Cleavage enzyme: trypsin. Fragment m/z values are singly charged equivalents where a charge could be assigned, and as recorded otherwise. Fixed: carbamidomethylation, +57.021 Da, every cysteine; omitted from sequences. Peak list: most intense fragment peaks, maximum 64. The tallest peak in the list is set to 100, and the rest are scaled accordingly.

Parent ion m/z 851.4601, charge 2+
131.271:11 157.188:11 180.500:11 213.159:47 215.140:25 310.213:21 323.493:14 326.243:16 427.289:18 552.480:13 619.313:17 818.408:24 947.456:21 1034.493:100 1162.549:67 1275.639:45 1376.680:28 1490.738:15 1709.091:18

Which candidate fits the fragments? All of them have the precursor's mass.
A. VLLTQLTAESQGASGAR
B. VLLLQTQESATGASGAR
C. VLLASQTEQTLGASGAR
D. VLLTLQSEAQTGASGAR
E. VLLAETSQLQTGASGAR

VLLTLQSEAQTGASGAR (D). Matching the b and y ions to the spectrum gives 6 for A, 5 for B, 3 for C, 10 for D and 4 for E.

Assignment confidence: 99%
Identified fragments:
* 619.313 = y7
* 818.408 = y9
* 947.456 = y10
* 1034.493 = y11
* 1162.549 = y12
* 1275.639 = y13
* 1376.680 = y14
* 213.159 = b2
* 326.243 = b3
* 427.289 = b4
* 215.140 = internal-LT